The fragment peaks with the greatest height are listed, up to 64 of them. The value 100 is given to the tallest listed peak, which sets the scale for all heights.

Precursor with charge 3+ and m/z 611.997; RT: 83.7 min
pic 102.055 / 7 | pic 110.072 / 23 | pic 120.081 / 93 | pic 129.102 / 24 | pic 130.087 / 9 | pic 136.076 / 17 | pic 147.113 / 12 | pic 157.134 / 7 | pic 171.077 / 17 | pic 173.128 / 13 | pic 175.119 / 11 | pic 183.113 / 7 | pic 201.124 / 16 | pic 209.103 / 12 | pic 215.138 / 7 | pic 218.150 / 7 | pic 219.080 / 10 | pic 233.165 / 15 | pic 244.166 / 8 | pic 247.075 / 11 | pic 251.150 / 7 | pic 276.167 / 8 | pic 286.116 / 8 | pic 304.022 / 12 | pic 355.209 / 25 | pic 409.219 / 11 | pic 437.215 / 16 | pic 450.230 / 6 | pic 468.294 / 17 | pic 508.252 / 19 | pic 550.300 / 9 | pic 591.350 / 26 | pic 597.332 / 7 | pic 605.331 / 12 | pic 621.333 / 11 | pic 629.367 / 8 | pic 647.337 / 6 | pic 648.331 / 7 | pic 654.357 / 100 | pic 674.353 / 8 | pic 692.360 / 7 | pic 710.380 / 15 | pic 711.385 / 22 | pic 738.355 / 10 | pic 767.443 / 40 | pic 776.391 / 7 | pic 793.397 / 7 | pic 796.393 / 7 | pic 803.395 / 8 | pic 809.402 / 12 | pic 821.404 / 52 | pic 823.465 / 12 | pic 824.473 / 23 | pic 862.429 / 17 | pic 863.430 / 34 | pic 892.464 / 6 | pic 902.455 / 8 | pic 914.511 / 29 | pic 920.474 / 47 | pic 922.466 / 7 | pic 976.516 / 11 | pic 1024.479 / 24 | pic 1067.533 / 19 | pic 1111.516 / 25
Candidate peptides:
1) KAYLESEVFIGELHAK, 99%
Modifications: none; Elemental formula: C85H132N20O25; Monoisotopic mass: 1832.9672 Da; Explained intensity: 57%; Cleavages seen: 11 of 15; Source protein: Uncharacterized protein (HCBAA847_2230, A0AAI8MPS8); Position in protein: 182-197; Species: Helicobacter cinaedi; Observed mass: 1832.969 Da; Residues whose order the peaks leave open: K1-E5
Assignments:
y1 147.113
y2 218.150
y3 355.209
y4 468.294
y5 597.332
y6 654.357
y7 767.443
y8 914.511
b5 605.331
b6 692.360
b7 821.404
b8 920.474
b9 1067.533
y1-H2O 129.102
y1-NH3 130.087
y2-NH3 201.124
b2-NH3 183.113
b6-H2O 674.353
b7-H2O 803.395
b8-H2O 902.455
internal HA 209.103
internal LH 251.150
internal GELH 437.215
immonium E 102.055
immonium H 110.072
immonium F 120.081
immonium Y 136.076

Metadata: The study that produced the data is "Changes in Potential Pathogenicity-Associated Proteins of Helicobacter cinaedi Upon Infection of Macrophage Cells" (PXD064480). Derived from Helicobacter cinaedi CCUG 18818 = ATCC BAA-847. Sample conditions: strain: ATCC BAA-847. Proteolysis: trypsin. MS used: Q Exactive HF.